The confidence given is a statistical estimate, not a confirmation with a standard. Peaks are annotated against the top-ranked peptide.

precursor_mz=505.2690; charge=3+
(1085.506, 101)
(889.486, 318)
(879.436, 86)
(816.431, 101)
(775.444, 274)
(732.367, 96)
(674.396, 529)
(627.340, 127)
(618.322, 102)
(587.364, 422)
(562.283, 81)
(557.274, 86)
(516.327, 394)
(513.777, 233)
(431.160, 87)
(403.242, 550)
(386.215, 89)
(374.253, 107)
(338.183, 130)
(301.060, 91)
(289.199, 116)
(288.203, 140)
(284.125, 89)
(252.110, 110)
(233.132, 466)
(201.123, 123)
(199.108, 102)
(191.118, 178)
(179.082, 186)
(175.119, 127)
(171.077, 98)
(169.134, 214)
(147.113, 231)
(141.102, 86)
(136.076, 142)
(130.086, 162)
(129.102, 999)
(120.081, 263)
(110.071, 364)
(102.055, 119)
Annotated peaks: -
Likeliest peptide: no reliable match

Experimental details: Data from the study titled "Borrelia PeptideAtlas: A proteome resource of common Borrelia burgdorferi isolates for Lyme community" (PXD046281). organism=Borreliella burgdorferi. The sample: run type: fraction series; strain: B31-5A4; extract: total proteome, high pH reversed-phase fractionation; fraction: fraction 12.